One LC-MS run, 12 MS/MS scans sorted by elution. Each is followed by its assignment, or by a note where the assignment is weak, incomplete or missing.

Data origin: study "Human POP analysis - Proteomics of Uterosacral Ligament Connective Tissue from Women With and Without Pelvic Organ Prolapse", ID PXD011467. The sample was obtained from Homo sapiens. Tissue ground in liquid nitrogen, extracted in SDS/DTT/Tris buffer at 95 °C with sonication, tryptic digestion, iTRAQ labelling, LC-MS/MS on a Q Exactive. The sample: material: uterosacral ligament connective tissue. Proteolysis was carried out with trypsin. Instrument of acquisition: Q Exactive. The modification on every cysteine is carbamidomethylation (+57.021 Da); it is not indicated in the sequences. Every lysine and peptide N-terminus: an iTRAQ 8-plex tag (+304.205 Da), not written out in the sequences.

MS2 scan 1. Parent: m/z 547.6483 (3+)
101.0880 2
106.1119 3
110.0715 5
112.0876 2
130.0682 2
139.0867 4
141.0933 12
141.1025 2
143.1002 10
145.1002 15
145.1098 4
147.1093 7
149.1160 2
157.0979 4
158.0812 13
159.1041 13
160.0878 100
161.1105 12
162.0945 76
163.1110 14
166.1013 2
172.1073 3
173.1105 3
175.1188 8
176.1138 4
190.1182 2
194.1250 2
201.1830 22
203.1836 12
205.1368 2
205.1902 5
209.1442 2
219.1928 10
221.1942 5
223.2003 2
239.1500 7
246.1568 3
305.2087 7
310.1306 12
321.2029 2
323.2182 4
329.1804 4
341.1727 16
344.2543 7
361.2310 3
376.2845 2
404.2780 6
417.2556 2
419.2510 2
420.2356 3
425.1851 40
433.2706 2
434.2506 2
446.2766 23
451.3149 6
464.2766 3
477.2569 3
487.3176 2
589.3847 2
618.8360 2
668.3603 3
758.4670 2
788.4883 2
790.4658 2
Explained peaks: none
Match: unassigned
Observed mass: 1639.923 Da

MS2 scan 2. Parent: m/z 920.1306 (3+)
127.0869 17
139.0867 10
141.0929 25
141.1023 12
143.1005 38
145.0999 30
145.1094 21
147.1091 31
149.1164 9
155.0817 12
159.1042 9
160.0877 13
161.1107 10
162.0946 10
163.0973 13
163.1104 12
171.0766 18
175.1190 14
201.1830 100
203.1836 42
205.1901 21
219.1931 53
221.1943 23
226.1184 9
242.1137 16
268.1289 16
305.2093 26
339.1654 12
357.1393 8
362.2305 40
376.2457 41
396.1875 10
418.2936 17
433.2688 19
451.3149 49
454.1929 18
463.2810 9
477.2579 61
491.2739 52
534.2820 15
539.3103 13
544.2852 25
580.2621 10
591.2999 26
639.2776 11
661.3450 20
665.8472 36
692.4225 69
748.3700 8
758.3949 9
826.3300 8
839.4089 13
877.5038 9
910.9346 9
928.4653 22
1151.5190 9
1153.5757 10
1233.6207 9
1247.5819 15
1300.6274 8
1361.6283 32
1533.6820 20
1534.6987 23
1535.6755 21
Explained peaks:
y1 +K 451.3149
y4 +P[Oxidation]GA 692.4225
y6 +GQ 877.5038
y10 1233.6207
y11++ +P 665.8472
b1 +G 362.2305
b2 +E 491.2739
b4 +P[Oxidation]G 661.3450
b5 +P 758.3949
b7 +P[Oxidation]G 928.4653
b10 +PAG 1153.5757
b11 +F 1300.6274
a2 463.2810
int(GPA) 226.1184
int(P[Oxidation]GA) 242.1137
int(P[Oxidation]GP) 268.1289
int(P[Oxidation]GPA) 339.1654
int(P[Oxidation]GAD) 357.1393
int(P[Oxidation]GPAG) 396.1875
int(PP[Oxidation]GAD) 454.1929
tag ion 305.2093
Match: GEP[Oxidation]GPP[Oxidation]GPAGFAGPP[Oxidation]GADGQP[Oxidation]GAK
P(correct): 0.70
Next best: something else, 0.30
Observed mass: 2757.370 Da

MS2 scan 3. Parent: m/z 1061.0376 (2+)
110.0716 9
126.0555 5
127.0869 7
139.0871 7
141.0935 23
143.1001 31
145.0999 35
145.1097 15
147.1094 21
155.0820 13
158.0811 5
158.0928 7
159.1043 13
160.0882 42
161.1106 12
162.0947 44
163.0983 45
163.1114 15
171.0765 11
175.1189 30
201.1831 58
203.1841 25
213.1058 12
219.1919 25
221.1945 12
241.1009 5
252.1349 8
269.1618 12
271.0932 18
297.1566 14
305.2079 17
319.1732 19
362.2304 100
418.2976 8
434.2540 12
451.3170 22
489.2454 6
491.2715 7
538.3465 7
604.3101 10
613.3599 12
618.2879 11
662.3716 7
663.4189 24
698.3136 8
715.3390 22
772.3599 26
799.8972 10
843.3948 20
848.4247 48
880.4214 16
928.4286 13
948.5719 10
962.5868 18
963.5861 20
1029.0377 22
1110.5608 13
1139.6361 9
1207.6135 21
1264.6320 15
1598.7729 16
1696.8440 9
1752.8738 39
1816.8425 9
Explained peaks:
y1 +R 175.1189
y3 +SG 319.1732
y6 +P[Oxidation]GE 618.2879
y7 +P 715.3390
y8 +G 772.3599
y9 +A 843.3948
y12 +PGL 1110.5608
y13 +P 1207.6135
y13++ 604.3101
y14 +G 1264.6320
y19++ 880.4214
b1 +G 362.2304
b4 +PPG 613.3599
y1-NH3 158.0928
y7-NH3 698.3136
y19-CH4SO++ 848.4247
p-CH4SO++ 1029.0377
int(PPG) 252.1349
Match: GPPGPM[Oxidation]GPPGLAGPP[Oxidation]GESGR
P(correct): 0.55
Next best: GPPGP[Oxidation]MGPPGLAGPP[Oxidation]GESGR, 0.10; GPP[Oxidation]GPMGPPGLAGPP[Oxidation]GESGR, 0.05; something else, 0.30
Observed mass: 2120.061 Da

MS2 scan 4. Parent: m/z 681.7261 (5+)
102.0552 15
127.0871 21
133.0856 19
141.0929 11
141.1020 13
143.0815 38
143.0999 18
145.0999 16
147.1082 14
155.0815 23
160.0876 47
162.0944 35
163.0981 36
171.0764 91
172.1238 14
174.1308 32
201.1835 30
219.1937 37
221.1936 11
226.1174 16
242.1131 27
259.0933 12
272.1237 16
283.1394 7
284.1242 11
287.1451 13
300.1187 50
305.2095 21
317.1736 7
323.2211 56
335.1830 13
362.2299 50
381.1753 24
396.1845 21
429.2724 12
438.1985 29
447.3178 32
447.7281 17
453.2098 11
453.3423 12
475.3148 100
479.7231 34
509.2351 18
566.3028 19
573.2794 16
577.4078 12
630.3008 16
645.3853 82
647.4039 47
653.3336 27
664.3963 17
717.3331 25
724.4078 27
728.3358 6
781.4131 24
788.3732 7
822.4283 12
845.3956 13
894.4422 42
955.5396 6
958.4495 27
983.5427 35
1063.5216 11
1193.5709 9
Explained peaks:
y5 573.2794
y5++ 287.1451
y6 +G 630.3008
y7 +S 717.3331
y8 +A 788.3732
y9 +G 845.3956
y10 +P[Oxidation] 958.4495
y10++ 479.7231
b1 +G 362.2299
b2 +L 475.3148
b4 +P[Oxidation]G 645.3853
b8 983.5427
y6-CH4SO 566.3028
y7-CH4SO 653.3336
y10-CH4SO 894.4422
a2 447.3178
int(P[Oxidation]GA) 242.1131
int(GPQ) 283.1394
int(PGE) 284.1242
int(GEP[Oxidation]) 300.1187
int(P[Oxidation]GPP[Oxidation]) 381.1753
int(P[Oxidation]GPQ) 396.1845
int(P[Oxidation]GPP[Oxidation]G) 438.1985
int(P[Oxidation]GPQG) 453.2098
int(P[Oxidation]GPP[Oxidation]GA) 509.2351
imm. E 102.0552
tag ion 305.2095
Match: GLP[Oxidation]GPP[Oxidation]GAP[Oxidation]GPQGFQGPPGEP[Oxidation]GEP[Oxidation]GASGPM[Oxidation]GPR
P(correct): 0.15
Next best: GLP[Oxidation]GPP[Oxidation]GAP[Oxidation]GPQGFQGPPGEP[Oxidation]GEP[Oxidation]GASGP[Oxidation]MGPR, 0.05; GLP[Oxidation]GPP[Oxidation]GAPGPQGFQGPP[Oxidation]GEP[Oxidation]GEP[Oxidation]GASGP[Oxidation]MGPR, 0.05; GLP[Oxidation]GPP[Oxidation]GAP[Oxidation]GPQGFQGPP[Oxidation]GEPGEP[Oxidation]GASGP[Oxidation]MGPR, 0.05; something else, 0.70
Observed mass: 3403.594 Da

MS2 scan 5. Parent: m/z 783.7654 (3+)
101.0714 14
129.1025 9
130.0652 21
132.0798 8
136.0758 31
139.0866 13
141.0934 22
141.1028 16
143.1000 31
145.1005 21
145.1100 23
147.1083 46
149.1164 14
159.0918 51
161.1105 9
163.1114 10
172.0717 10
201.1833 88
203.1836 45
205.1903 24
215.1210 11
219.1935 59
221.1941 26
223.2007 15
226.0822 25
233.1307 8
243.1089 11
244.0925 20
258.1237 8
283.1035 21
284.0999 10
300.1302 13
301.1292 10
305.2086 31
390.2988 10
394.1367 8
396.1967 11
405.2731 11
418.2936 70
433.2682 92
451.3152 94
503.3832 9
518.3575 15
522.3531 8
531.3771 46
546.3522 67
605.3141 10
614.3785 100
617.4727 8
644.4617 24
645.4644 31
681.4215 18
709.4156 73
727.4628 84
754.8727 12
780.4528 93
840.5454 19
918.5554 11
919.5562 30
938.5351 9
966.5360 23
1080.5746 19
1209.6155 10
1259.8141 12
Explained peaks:
y1 +K 451.3152
y2 +Y 614.3785
y3 +I 727.4628
y4 +I 840.5454
b1 +Q 433.2682
b2 +L 546.3522
b3 +Y 709.4156
b4 +A 780.4528
b5 +W 966.5360
b6 +N 1080.5746
b7 +E 1209.6155
a1 405.2731
a2 518.3575
a3 681.4215
a5 938.5351
int(GN) 172.0717
int(NE-H2O) 226.0822
int(NQ) 243.1089
int(NE) 244.0925
int(AW) 258.1237
int(GNQ) 300.1302
int(WN) 301.1292
imm. Q 101.0714
imm. Y 136.0758
imm. W 159.0918
tag ion 305.2086
Match: QLYAWNEGNQIIYK isolated at M+1
P(correct): 0.99
Observed mass: 2348.274 Da (M+1 peak)

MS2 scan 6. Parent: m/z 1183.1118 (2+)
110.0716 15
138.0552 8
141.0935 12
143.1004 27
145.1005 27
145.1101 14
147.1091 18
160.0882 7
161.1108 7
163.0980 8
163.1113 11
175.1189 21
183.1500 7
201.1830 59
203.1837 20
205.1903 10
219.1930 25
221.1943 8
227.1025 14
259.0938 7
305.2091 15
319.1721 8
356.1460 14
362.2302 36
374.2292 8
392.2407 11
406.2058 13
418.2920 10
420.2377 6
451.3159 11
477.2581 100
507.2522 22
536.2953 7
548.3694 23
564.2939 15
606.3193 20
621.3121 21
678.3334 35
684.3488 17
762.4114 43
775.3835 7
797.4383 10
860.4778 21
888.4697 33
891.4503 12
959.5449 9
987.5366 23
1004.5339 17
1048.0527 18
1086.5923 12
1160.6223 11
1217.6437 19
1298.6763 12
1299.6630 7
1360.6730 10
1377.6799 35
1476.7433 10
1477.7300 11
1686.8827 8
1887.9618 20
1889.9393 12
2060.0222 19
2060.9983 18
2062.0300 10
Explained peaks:
y1 +R 175.1189
y3 +GS 319.1721
y4 +S 406.2058
y5 +T 507.2522
y6 +V 606.3193
y8 +GV 762.4114
y9 +E 891.4503
y10 +L 1004.5339
y12 +GV 1160.6223
y13 +G 1217.6437
y14 +C 1377.6799
y15 +V 1476.7433
y17 +PL 1686.8827
y20 +SGG 1887.9618
b1 +G 362.2302
b2 +D 477.2581
b3 +S 564.2939
b4 +G 621.3121
b5 +G 678.3334
b6 +P 775.3835
b7 +L 888.4697
b8 +V 987.5366
b12 1360.6730
a3 536.2953
a7 860.4778
a8 959.5449
tag ion 305.2091
Match: GDSGGPLVCGGVLEGVVTSGSR isolated at M+1
P(correct): 0.99
Observed mass: 2364.209 Da (M+1 peak)

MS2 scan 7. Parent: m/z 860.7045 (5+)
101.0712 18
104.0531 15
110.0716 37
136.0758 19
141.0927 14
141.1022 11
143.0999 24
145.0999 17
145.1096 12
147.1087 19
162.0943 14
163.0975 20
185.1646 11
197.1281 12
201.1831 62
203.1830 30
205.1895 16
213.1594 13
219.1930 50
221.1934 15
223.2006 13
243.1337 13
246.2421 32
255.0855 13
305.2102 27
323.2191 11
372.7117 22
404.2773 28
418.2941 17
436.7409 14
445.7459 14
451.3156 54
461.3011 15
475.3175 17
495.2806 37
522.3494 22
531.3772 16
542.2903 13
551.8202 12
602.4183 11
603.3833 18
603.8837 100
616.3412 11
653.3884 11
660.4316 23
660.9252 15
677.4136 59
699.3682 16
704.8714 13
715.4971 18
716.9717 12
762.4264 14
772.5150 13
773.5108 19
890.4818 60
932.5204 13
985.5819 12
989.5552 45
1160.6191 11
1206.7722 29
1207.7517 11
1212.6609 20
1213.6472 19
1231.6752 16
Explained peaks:
y1 +K 451.3156
y3 +PE 677.4136
y5 +PK 1206.7722
y5++ 603.8837
y6++ +L 660.4316
y7++ +I 716.9717
y8++ +L 773.5108
b1 +V 404.2773
b2 +A 475.3175
b5 +EGT 762.4264
b6 +Q 890.4818
b7 +V 989.5552
b9 +LE 1231.6752
imm. Q 101.0712
imm. M 104.0531
tag ion 305.2102
Match: VAEGTQVLELPFKGDDITMVLILPKPEK isolated at M+2
P(correct): 0.90
Observed mass: 4298.486 Da (M+2 peak)

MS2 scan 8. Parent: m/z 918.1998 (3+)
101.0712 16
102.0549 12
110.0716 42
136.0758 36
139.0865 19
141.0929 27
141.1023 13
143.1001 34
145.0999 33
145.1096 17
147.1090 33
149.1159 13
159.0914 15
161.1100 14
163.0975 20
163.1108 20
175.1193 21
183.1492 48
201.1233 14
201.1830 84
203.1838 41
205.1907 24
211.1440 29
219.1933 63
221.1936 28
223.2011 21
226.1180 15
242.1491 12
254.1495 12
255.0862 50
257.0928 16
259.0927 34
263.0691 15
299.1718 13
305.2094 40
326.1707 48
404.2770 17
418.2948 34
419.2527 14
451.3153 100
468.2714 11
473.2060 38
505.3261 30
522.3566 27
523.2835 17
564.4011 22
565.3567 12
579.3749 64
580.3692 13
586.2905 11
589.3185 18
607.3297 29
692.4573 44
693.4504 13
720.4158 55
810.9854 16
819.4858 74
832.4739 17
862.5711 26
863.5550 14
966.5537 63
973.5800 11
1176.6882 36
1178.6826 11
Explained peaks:
y1 +K 451.3153
y2 +A 522.3566
y3 +G 579.3749
y4 +I 692.4573
y6 +GI 862.5711
b1 +N 419.2527
b3 +ST 607.3297
b4 +I 720.4158
b5 +V 819.4858
b6 +F 966.5537
b8 +PL 1176.6882
y2-NH3 505.3261
b3-H2O 589.3185
int(IGA) 242.1491
int(LQG) 299.1718
int(PID) 326.1707
int(PIDM[Oxidation]) 473.2060
int(PIDM[Oxidation]L) 586.2905
imm. Q 101.0712
tag ion 305.2094
Match: NSTIVFPLPIDM[Oxidation]LQGIIGAK isolated at M+1
P(correct): 0.70
Next best: NSTIVFPLP[Oxidation]IDMLQGIIGAK isolated at M+1, 0.25
Observed mass: 2751.578 Da (M+1 peak)

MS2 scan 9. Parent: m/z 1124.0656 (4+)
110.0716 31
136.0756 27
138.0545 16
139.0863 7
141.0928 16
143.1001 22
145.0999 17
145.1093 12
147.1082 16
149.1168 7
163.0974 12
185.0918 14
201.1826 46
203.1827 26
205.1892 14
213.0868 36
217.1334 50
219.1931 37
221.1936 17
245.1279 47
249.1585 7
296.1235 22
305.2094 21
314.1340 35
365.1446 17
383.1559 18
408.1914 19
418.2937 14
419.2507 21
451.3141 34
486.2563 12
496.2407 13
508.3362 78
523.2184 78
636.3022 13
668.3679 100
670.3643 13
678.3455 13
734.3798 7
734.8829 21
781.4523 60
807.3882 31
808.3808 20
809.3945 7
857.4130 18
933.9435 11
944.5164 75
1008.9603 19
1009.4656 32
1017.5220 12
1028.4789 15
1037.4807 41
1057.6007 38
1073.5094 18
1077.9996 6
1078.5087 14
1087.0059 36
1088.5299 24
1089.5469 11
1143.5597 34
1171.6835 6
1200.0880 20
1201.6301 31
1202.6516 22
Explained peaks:
y1 +K 451.3141
y2 +G 508.3362
y3 +C 668.3679
y4 +L 781.4523
y5 +Y 944.5164
y6 +I 1057.6007
b1 +N 419.2507
b3 +MQ 678.3455
b4 +E 807.3882
b6 +PI 1017.5220
b8 +AL 1201.6301
b10++ +HE 734.3798
b12++ +MD 857.4130
b15++ +TSN[Deamidated] 1008.9603
b16++ +G 1037.4807
b17++ +V 1087.0059
b18++ +L 1143.5597
b19++ +L 1200.0880
b16-H2O++ 1028.4789
b17-H2O++ 1077.9996
b17-NH3++ 1078.5087
int(DP-CO) 185.0918
int(DP) 213.0868
int(PF-CO) 217.1334
int(PF) 245.1279
int(PDT-H2O) 296.1235
int(PDT) 314.1340
int(PFY) 408.1914
int(PFYD) 523.2184
imm. H 110.0716
imm. Y 136.0756
tag ion 305.2094
b10++ isotope 734.8829
b15++ isotope 1009.4656
Match: NMQEPIALHEMDTSN[Deamidated]GVLLPFYDPDTSIIYLCGK isolated at M+2
P(correct): 0.90
Observed mass: 4492.233 Da (M+2 peak)

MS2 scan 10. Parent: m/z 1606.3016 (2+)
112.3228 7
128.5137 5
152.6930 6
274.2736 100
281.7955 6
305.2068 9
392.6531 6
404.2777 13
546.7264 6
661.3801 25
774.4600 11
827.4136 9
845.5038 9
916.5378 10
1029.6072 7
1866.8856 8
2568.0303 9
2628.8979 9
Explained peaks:
y7 827.4136
b1 +V 404.2777
b3 +EQ 661.3801
b4 +I 774.4600
b5 +A 845.5038
b6 +A 916.5378
b7 +I 1029.6072
Match: VEQIAAIAQELNELDYYDSHNVNTR isolated at M+2
P(correct): 0.80
Next best: VEQIAAIAQELN[Deamidated]ELDYYDSHNVNTR isolated at M+1, 0.05; something else, 0.15
Observed mass: 3210.589 Da (M+2 peak)

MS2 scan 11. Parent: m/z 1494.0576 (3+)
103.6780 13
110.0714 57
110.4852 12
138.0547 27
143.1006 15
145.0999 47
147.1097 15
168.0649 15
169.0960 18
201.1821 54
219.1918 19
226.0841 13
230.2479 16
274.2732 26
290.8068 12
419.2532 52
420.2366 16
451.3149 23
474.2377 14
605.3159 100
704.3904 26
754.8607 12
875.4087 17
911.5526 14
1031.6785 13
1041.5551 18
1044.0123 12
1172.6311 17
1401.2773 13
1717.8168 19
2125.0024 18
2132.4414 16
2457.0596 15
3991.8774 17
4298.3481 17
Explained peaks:
y9 1041.5551
y10 +M 1172.6311
y18 2125.0024
b1 +N 419.2532
b3 +AD 605.3159
b4 +V 704.3904
b13 1717.8168
imm. H 110.0714
Match: NADVNELQEIASEPDSTHVYN[Deamidated]VAEFDLMHTVVESLTR isolated at M+2
P(correct): 0.30
Next best: NADVNELQEIASEPDSTHVYNVAEFDLMHTVVESLTR isolated at M+3, 0.20; something else, 0.50
Observed mass: 4479.151 Da (M+2 peak)

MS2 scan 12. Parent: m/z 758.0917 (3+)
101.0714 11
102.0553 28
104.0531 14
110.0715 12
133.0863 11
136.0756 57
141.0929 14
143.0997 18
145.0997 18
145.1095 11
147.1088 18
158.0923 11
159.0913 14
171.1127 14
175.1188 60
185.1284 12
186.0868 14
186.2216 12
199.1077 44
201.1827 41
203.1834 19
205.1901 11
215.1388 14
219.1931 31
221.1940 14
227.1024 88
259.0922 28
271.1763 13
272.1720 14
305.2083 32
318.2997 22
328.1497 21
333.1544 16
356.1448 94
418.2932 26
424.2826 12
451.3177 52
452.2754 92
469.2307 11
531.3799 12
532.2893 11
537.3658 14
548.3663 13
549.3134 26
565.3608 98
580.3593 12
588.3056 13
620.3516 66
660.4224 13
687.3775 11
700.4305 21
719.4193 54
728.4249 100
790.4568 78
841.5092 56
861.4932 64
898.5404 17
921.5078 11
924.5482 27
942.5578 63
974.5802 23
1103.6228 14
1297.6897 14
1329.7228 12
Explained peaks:
y1 +R 175.1188
y4 +NFI 549.3134
y5 +A 620.3516
y6 +V 719.4193
y7 +A 790.4568
y8 +A 861.4932
y9 +L 974.5802
y10 +E 1103.6228
y12 +PE 1329.7228
b1 +F 452.2754
b2 +I 565.3608
b3 +Y 728.4249
b4 +I 841.5092
b5 +T 942.5578
b8 +PEE 1297.6897
y1-NH3 158.0923
y2-NH3 271.1763
y4-NH3 532.2893
b5-H2O 924.5482
a1 424.2826
a2 537.3658
a3 700.4305
int(AV) 171.1127
int(LA) 185.1284
int(AN) 186.0868
int(TP) 199.1077
int(IT) 215.1388
int(PE) 227.1024
int(EE) 259.0922
int(TPE) 328.1497
int(ANF) 333.1544
int(PEE) 356.1448
int(PEEL) 469.2307
imm. E 102.0553
imm. Y 136.0756
Match: FIYITPEELAAVANFIR isolated at M+1
P(correct): 0.99
Observed mass: 2271.253 Da (M+1 peak)